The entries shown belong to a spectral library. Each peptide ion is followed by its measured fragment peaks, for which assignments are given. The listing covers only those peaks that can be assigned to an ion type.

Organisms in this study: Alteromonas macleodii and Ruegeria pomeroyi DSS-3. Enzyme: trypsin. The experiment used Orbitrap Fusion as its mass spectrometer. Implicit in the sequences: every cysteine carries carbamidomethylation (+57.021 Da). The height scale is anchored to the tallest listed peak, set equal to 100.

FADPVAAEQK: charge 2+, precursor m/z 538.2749
169.133/36 = internal PV-CO
173.092/6 = internal AE-CO
185.092/13 = internal DP-CO
191.118/100 = a2
197.128/41 = internal PV
201.087/14 = internal AE
213.087/13 = internal DP
219.113/72 = b2
242.150/8 = internal VAA
257.161/14 = y2-H2O
258.109/6 = internal EQ
258.144/25 = y2-NH3
268.165/21 = internal PVA
272.124/6 = internal AAE
275.171/23 = y2
312.155/12 = internal DPV
334.139/35 = b3
339.203/12 = internal PVAA
371.708/26 = y7²⁺
383.192/14 = internal ADPV
386.202/23 = y3-H2O
404.214/10 = y3
468.245/17 = internal PVAAE
475.251/33 = y4
546.287/73 = y5
596.302/10 = internal PVAAEQ
645.355/27 = y6
742.409/99 = y7
857.436/36 = y8
928.474/18 = y9
Match confidence: 0.99

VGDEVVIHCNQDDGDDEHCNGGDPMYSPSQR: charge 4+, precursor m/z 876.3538
157.097/19 = b2
173.055/8 = internal GD
175.119/13 = y1
201.106/14 = internal PM-CO
229.099/11 = internal PM
229.118/6 = internal EV
244.134/14 = y4²⁺
245.076/16 = internal DE
251.149/8 = internal IH
272.124/27 = b3
298.096/9 = internal HC
302.098/19 = internal GDE
344.146/12 = internal DEV
350.218/7 = internal VIH
373.171/13 = a4
383.155/11 = b4-H2O
390.209/9 = y3
401.166/36 = b4
470.235/11 = y4-NH3
472.240/12 = a5
482.222/6 = b5-H2O
483.229/22 = y8²⁺
487.262/76 = y4
500.235/24 = b5
574.293/83 = y5
599.302/8 = b6
737.356/91 = y6
803.328/5 = y14²⁺
868.395/21 = y7
931.014/7 = y24³⁺
965.450/100 = y8
1011.380/8 = y18²⁺
1068.902/6 = y19²⁺
1069.401/9 = y19²⁺+i
1135.121/6 = y30³⁺
1135.450/17 = y30³⁺+i
1194.518/10 = y11
1260.973/12 = b23-NH3²⁺
1269.488/34 = b23²⁺
1308.563/12 = y12
1383.536/7 = b25²⁺
1396.016/6 = y24²⁺
1468.596/12 = y13
Match confidence: 0.99